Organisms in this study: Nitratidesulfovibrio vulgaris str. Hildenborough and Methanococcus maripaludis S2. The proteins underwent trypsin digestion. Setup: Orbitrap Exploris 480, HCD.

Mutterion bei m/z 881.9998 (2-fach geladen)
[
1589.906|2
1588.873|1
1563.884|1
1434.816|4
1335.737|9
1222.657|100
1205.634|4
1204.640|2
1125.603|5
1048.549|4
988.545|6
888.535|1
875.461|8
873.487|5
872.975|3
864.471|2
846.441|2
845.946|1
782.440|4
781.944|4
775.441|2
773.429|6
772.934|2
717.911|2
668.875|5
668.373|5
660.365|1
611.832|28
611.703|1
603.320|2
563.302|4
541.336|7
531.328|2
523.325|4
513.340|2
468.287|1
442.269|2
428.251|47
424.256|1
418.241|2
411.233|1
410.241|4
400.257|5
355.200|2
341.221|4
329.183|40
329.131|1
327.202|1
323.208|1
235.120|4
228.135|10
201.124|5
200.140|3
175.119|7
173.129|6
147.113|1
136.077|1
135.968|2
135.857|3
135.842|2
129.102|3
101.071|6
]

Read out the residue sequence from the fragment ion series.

With a charge of 2+, the precursor at m/z 881.9998 amounts to 1761.985 Da as a neutral molecule.

y series, C-terminal end first, starting from the mass of water plus a proton (19.018):
y1 175.119: +156.101 = R
y3 418.241: +243.122 = a gap that could be D + K, or R + S
y4 531.328: +113.087 = L/I
y5 660.365: +129.037 = E
y7 875.461: +215.096 = a gap that could be N + T, or Q + S
y8 988.545: +113.084 = L/I
y9 1125.603: +137.058 = H
y10 1222.657: +97.054 = P
y11 1335.737: +113.080 = L/I
y12 1434.816: +99.079 = V
Intact peptide (MH+) less the final y ion: 328.18 = residues left unassigned

b ladder from the N-terminus, baseline proton = 1.007:
b2 201.124: +200.117 = a gap that could be L/I + S, or T + V
b3 329.183: +128.059 = Q
b4 428.251: +99.068 = V
b5 541.336: +113.085 = L/I
b7 775.441: +234.105 = a gap that could be A + Y, or F + S, or H + P
b8 888.535: +113.094 = L/I
b? 1588.873: +700.338 = residues left unassigned
Difference between MH+ less water and the last b ion: 156.11 = R

Together the steps give {200.117}QVLPHL{215.096}EL{243.122}R, with each open stretch written as its mass. Leu and Ile weigh the same, so both are written L.

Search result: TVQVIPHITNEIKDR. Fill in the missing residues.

200.117 Da is TV, whose residues add up to 200.116.
215.096 Da is TN, whose residues add up to 215.091.
243.122 Da is KD, whose residues add up to 243.122.
Whole peptide: calculated 1761.974 Da, measured 1761.985.

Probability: 0.99
Peak identities: imm(Q) 101.071 | a2 173.129 | y1 175.119 | internal VQ-CO 200.140 | b2 201.124 | internal VQ 228.135 | internal PH 235.120 | internal VQV 327.202 | b3 329.183 | internal QVI 341.221 | a4 400.257 | b4-H2O 410.241 | y3 418.241 | b4 428.251 | a5 513.340 | b5-H2O 523.325 | y4 531.328 | b5 541.336 | y9 2+ 563.302 | y10-NH3 2+ 603.320 | y10 2+ 611.832 | y5 660.365 | y11 2+ 668.373 | y11 2+ iso1 668.875 | y12 2+ 717.911 | y13-H2O 2+ 772.934 | y13-NH3 2+ 773.429 | b7 775.441 | y13 2+ 781.944 | y13 2+ iso1 782.440 | precursor-NH3 2+ 873.487 | y7 875.461 | b8 888.535 | y8 988.545 | y9 1125.603 | y10-H2O 1204.640 | y10-NH3 1205.634 | y10 1222.657 | y11 1335.737 | y12 1434.816 | b14 1588.873